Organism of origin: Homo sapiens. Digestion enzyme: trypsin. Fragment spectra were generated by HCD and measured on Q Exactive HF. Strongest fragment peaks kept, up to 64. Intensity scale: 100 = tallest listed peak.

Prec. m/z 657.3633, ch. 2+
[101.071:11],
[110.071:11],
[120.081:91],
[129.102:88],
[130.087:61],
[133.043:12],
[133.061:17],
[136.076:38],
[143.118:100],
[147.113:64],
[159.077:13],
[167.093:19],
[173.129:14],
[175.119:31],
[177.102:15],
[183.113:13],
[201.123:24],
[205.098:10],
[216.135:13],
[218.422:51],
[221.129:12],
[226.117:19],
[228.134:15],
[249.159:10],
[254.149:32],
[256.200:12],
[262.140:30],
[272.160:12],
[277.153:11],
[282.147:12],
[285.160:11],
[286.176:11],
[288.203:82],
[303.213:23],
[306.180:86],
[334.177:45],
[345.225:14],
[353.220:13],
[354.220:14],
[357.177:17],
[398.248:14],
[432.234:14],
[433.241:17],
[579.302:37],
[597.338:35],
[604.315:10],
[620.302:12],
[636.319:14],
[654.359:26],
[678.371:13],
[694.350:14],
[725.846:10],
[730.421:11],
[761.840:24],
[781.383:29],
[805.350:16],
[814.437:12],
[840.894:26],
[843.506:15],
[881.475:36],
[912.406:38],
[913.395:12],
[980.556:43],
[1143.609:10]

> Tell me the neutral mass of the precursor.
1312.712 Da, i.e. (m/z − 1.00728) × 2.

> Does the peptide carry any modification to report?
Yes, record carbamidomethylation on the N-terminus.

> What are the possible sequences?
(cam)-IYVGNLPPDIR [fairly confident]

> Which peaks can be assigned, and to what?
- 175.119: y1
- 288.203: y2
- 597.338: y5
- 881.475: y8
- 980.556: y9
- 1143.609: y10
- 334.177: b2
- 433.241: b3
- 604.315: b5
- 814.437: b7
- 432.234: y8-H2O^2+
- 143.118: a1
- 306.180: a2
- 136.076: Y immonium

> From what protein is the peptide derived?
Serine/arginine-rich splicing factor 1 (SRSF1, Q07955), residues 18 to 28.

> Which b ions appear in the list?
b2, b3, b5 and b7.

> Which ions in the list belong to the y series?
y1, y2, y5, y8, y9 and y10.

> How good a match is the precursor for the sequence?
-1.4 ppm, based on a calculated m/z of 657.3642.